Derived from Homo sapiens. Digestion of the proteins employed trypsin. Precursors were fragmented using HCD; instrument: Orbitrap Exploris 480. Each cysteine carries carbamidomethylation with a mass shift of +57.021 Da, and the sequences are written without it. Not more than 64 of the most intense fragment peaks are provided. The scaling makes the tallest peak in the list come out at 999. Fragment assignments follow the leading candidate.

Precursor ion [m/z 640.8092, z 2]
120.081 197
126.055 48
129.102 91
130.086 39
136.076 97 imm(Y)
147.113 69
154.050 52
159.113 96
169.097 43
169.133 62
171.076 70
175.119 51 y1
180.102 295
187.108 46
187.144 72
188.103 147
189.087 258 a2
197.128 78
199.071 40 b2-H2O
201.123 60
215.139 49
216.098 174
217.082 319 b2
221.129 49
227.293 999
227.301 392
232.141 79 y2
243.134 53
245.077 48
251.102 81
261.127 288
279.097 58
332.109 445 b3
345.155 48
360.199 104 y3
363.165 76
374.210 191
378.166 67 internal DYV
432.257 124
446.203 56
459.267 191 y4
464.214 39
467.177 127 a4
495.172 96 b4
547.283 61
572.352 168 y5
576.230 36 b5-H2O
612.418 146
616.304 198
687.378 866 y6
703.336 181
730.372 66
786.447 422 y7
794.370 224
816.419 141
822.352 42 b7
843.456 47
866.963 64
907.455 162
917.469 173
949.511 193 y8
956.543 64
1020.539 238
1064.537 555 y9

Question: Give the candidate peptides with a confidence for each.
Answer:
#1 SEDYVDIVQGR, probability 0.99

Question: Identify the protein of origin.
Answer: Procollagen-lysine,2-oxoglutarate 5-dioxygenase 1 (PLOD1, Q02809), residues 431 to 441.

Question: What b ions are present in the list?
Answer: b2, b3, b4 and b7.

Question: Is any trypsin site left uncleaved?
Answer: Missed sites: 0.

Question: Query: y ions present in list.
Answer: y1, y2, y3, y4, y5, y6, y7, y8 and y9.